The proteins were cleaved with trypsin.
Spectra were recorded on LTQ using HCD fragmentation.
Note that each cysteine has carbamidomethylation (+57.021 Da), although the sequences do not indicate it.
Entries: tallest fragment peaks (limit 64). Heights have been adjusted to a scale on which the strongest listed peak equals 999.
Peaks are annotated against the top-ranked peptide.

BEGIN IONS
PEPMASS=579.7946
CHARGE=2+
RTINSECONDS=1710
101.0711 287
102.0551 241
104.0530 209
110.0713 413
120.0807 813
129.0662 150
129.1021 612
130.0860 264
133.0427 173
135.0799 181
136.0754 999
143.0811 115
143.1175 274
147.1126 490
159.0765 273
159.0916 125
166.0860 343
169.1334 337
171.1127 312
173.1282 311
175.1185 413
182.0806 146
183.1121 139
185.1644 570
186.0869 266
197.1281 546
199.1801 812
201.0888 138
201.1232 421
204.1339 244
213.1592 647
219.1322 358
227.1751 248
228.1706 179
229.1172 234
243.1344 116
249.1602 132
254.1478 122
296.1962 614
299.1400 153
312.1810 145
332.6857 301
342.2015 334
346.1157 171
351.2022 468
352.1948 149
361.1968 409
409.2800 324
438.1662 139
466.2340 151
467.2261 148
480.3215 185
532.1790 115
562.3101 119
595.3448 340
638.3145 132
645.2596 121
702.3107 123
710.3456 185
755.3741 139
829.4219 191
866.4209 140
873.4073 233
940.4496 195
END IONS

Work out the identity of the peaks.
101.0711 = imm(Q), 133.0427 = imm(C(cam)), 169.1334 = a2, 197.1281 = b2, 201.1232 = y2-H2O, 219.1322 = y2, 296.1962 = b3, 409.2800 = b4, 480.3215 = b5, 595.3448 = b6, 755.3741 = b7, 940.4496 = b9

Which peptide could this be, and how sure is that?
PVVIADCGQIS
Confidence: 99%

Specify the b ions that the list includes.
b2, b3, b4, b5, b6, b7 and b9.